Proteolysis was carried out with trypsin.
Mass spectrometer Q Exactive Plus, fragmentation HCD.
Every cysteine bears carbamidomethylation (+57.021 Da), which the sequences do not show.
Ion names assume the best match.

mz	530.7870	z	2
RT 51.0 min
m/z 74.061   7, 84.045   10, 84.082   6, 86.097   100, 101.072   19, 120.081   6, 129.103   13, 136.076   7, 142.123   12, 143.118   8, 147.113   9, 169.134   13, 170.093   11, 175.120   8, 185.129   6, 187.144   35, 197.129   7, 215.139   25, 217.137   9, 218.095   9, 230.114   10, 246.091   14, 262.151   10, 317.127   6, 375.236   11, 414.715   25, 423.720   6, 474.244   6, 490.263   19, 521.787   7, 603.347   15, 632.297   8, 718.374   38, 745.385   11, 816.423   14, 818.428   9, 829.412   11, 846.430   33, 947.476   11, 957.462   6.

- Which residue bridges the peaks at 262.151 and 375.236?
  Measured gap 113.085 versus residue mass 113.084: a match to leucine or isoleucine (L/I).

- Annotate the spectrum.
  - y1, 175.120
- y2, 262.151
- y3, 375.236
- y4, 490.263
- y5, 603.347
- y6, 718.374
- y7, 846.430
- y7++, 423.720
- y8, 947.476
- y8++, 474.244
- b2, 215.139
- y7-NH3, 829.412
- y7-H2O++, 414.715
- b2-H2O, 197.129
- a2, 187.144
- TQ internal, 230.114
- T immonium, 74.061
- Q-NH3 immonium, 84.045
- L/I immonium, 86.097
- Q immonium, 101.072

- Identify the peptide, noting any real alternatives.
    LTQDIDLSR [0.99]

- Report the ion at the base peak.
  The peak at m/z 86.097 is the ion L/I immonium, which here means the immonium ion of leucine or isoleucine.

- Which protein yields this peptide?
  Unc-112 protein (WBGene00097594, A0A8R1YCI3, Pristionchus pacificus), residues 47 to 55.

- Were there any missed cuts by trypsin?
  No missed cleavages.

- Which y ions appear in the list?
  y1, y2, y3, y4, y5, y6, y7 and y8.